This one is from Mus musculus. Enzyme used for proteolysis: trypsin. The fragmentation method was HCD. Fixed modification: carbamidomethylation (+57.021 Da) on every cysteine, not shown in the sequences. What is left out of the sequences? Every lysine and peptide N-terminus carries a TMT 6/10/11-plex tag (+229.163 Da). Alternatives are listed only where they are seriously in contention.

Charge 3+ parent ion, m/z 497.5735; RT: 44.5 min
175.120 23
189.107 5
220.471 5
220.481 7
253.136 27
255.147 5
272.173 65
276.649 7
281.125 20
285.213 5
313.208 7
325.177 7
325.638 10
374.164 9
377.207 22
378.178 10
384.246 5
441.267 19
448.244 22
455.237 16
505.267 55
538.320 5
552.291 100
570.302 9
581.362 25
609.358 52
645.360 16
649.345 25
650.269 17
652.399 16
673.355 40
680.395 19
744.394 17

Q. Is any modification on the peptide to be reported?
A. Yes, it is modified: oxidation on M1 and phosphorylation on S11.

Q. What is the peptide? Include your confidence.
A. M(ox)AGPAAPPGGS(ph)PR, probability 99%

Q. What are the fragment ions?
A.
175.120: y1
255.147: y2-NH3
272.173: y2
276.649: y6-H3PO4²⁺
325.177: y7-H3PO4²⁺
325.638: y6²⁺
374.164: y7²⁺
377.207: b1
384.246: b2-CH4SO
441.267: b3-CH4SO
448.244: b2
455.237: y5-H3PO4
505.267: b3
538.320: b4-CH4SO
552.291: y6-H3PO4
609.358: b5-CH4SO
645.360: a5
649.345: y7-H3PO4
650.269: y6
673.355: b5
680.395: b6-CH4SO
744.394: b6

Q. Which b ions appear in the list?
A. b1, b2, b3, b5 and b6.

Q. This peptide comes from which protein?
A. Voltage-dependent P/Q-type calcium channel subunit alpha-1A (Cacna1a, P97445), residues 2263 to 2275.

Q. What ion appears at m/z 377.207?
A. m/z 377.207 is b1: the first residue (M), charge 1+.